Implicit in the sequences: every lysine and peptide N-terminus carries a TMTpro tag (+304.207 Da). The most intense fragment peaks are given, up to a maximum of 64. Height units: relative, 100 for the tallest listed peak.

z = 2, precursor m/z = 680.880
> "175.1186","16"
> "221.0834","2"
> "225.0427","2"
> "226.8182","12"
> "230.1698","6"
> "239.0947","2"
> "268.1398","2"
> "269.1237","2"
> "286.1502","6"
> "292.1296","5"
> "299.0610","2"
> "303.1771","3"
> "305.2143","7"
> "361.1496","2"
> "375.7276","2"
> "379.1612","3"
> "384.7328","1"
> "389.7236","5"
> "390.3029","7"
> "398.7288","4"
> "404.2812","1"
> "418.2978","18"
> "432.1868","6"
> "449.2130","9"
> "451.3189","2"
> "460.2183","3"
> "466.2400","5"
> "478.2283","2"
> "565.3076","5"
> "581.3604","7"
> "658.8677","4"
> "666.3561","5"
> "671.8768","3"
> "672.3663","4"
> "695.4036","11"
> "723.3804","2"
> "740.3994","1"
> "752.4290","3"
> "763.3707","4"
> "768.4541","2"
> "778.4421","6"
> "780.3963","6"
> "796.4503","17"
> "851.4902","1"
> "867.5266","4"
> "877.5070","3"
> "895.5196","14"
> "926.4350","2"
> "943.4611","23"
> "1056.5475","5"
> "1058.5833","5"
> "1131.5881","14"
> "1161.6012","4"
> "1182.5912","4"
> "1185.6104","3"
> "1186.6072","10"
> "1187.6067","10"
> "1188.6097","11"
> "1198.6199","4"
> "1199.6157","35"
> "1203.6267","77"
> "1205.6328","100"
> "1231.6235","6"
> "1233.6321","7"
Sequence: IYNTVYQR
Assignment confidence: confident, 99%
PTMs: only the fixed ones
Share of listed intensity explained: 36%
Bond coverage: 7 of 7
Peaks accounted for: 175.12 [y1] | 286.15 [y2-NH3] | 303.18 [y2] | 305.21 [cleaved tag] | 361.15 [YNT-H2O internal] | 379.16 [YNT internal] | 390.30 [a1] | 418.30 [b1] | 449.21 [y3-NH3] | 466.24 [y3] | 478.23 [YNTV internal] | 565.31 [y4] | 581.36 [b2] | 666.36 [y5] | 671.88 [precursor-H2O++] | 672.37 [precursor-NH3++] | 695.40 [b3] | 763.37 [y6-NH3] | 768.45 [a4] | 778.44 [b4-H2O] | 780.40 [y6] | 796.45 [b4] | 867.53 [a5] | 877.51 [b5-H2O] | 895.52 [b5] | 926.44 [y7-NH3] | 943.46 [y7] | 1058.58 [b6]

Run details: Digestion was done with trypsin. The mass spectrometer was Orbitrap Fusion Lumos.